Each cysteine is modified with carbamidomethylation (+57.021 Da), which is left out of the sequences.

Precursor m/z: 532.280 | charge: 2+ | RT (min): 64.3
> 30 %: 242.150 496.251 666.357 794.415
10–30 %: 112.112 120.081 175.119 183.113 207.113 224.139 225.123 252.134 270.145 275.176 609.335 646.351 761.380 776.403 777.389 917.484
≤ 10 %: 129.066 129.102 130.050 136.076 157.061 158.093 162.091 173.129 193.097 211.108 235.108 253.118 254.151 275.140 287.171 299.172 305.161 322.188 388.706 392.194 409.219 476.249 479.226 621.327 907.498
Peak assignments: 666.36 y6 | 794.42 y7 | 242.15 a2 | 496.25 y4 | 777.39 y7-NH3 | 175.12 y1 | 270.15 b2 | 252.13 b2-H2O | 207.11 internal-SF-CO | 120.08 immonium F | 776.40 y7-H2O | 609.34 y5 | 388.71 y7-H2O^2 | 305.16 y2-NH3 | 158.09 y1-NH3 | 409.22 y3 | 253.12 b2-NH3 | 129.07 a1 | 235.11 internal-SF | 907.50 y8 | 322.19 y2 | 479.23 y4-NH3 | 392.19 y3-NH3 | 299.17 internal-LQG | 157.06 b1
Putative peptide: [+42.0106]-NLQGISSFR
Posterior probability: 99%
Modifications: acetylation on the N-terminus; Calculated mass: 1062.5458 Da; Explained intensity: 69%; Order taken from the database: none

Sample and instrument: Biological source: Homo sapiens. Sample details: clinical group: histologically normal; time: adult; material: testis; extract: SDS-PAGE gel protein fractionation; method: gel fractionation, LTQ Orbitrap Elite; fraction: 06. Protein cleavage by trypsin. Tandem mass spectra were obtained by HCD.